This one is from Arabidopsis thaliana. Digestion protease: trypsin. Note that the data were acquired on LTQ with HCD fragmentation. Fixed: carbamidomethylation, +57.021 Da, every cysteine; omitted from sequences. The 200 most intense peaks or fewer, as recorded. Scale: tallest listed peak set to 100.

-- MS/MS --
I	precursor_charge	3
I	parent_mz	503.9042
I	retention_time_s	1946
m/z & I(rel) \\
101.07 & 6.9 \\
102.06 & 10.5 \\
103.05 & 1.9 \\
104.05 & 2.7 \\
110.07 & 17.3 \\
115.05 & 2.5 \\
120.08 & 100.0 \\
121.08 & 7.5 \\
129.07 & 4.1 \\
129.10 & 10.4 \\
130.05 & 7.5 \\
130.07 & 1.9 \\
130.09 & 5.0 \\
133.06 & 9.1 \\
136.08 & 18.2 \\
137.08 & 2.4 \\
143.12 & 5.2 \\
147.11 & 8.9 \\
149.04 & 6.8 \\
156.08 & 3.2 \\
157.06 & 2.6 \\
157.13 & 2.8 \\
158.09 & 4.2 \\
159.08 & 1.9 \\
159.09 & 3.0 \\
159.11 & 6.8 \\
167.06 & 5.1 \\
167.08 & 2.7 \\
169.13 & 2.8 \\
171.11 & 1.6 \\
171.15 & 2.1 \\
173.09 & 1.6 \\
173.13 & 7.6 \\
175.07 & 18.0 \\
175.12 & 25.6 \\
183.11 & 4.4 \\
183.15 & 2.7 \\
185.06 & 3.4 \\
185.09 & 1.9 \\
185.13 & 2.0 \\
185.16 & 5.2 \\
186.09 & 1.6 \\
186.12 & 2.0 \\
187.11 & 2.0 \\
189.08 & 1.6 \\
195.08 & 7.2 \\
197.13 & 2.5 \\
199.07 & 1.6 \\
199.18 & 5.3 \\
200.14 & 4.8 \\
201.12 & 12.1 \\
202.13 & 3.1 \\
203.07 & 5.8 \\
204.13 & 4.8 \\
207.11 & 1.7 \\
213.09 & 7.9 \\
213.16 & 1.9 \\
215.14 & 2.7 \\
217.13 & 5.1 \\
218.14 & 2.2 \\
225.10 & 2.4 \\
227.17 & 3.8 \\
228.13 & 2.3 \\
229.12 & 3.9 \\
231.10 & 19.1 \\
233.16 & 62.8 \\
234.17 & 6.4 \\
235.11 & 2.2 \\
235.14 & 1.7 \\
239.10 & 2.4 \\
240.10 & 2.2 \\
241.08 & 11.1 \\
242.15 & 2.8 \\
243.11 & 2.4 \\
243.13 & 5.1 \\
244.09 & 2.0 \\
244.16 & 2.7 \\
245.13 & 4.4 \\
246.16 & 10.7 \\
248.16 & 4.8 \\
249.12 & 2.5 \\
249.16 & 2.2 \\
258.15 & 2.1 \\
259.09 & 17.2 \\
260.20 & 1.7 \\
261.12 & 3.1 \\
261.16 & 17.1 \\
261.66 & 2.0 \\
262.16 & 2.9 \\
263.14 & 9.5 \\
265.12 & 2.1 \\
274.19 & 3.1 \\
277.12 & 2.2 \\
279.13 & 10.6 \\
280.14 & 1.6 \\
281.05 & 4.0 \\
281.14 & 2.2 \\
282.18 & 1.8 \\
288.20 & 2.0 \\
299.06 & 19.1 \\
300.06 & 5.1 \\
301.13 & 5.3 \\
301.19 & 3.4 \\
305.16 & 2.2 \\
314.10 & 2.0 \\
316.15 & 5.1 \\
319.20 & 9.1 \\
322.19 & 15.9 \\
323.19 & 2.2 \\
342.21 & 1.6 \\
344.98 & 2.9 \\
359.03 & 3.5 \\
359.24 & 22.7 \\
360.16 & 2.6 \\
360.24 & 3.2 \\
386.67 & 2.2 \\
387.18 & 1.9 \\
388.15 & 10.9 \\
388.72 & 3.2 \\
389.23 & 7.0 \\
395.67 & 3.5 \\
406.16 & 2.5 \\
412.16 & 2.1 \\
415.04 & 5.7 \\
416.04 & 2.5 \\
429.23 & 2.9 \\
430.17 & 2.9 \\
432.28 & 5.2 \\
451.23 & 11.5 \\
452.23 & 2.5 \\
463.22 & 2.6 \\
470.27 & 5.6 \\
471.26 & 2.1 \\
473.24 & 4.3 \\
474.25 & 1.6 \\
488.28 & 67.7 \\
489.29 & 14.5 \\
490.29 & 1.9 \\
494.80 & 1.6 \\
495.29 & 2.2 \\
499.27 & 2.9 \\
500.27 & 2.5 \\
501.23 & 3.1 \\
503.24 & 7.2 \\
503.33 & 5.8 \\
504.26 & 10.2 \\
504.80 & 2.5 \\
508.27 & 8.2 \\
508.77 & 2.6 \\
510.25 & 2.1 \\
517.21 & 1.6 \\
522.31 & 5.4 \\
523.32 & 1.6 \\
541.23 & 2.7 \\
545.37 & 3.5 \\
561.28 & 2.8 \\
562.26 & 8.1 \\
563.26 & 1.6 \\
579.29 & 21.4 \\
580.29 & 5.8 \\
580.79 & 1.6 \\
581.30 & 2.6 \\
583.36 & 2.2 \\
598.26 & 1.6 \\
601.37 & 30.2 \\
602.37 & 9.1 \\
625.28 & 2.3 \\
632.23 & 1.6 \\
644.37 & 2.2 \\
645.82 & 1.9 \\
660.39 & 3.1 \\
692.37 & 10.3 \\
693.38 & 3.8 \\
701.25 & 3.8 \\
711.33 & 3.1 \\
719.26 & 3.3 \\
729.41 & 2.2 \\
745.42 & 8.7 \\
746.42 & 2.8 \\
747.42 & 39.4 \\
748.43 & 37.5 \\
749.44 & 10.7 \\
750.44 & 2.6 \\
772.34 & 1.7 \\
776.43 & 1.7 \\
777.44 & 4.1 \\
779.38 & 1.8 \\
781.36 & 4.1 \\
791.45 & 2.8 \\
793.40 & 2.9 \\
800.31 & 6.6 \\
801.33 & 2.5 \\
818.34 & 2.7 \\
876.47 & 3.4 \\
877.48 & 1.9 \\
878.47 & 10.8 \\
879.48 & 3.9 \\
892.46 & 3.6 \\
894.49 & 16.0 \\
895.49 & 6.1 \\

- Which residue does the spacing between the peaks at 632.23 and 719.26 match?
  Subtraction gives 87.03, which matches the residue mass of serine (S) (87.03).

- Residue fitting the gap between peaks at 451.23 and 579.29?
  The distance between the peaks is 128.06, which fits the residue mass of glutamine (Q), 128.06.

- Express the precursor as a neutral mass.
  Neutral mass = 3 × (m/z − 1.00728) = 1508.691 Da.

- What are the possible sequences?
  DSEYHSVIQEFR
Assignment confidence: near certain, 99%

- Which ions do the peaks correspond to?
  175.12 is y1; 322.19 is y2; 451.23 is y3; 579.29 is y4; 692.37 is y5; 791.45 is y6; 878.47 is y7; 508.27 is y8(2+); 203.07 is b2; 632.23 is b5; 719.26 is b6; 158.09 is y1-17; 305.16 is y2-17; 561.28 is y4-18; 562.26 is y4-17; 281.14 is y4-18(2+); 499.27 is y8-18(2+); 185.06 is b2-18; 314.10 is b3-18; 701.25 is b6-18; 800.31 is b7-18; 175.07 is a2; 412.16 is EYH-18 internal; 430.17 is EYH internal; 517.21 is SEYH internal; 101.07 is immonium Q; 102.06 is immonium E; 110.07 is immonium H; 120.08 is immonium F; 136.08 is immonium Y; 121.08 is immonium F+i; 137.08 is immonium Y+i; 323.19 is y2+i; 452.23 is y3+i; 508.77 is y8(2+)+i; 563.26 is y4-17+i; 580.29 is y4+i; 581.30 is y4+2i; 693.38 is y5+i; 879.48 is y7+i
Likely also present: IFSDIIATK/2 at m/z 504.29, with 147.11 is y1; 248.16 is y2; 261.16 is b2; 319.20 is y3; 432.28 is y4; 463.22 is b4; 660.39 is y6; 747.42 is y7; 894.49 is y8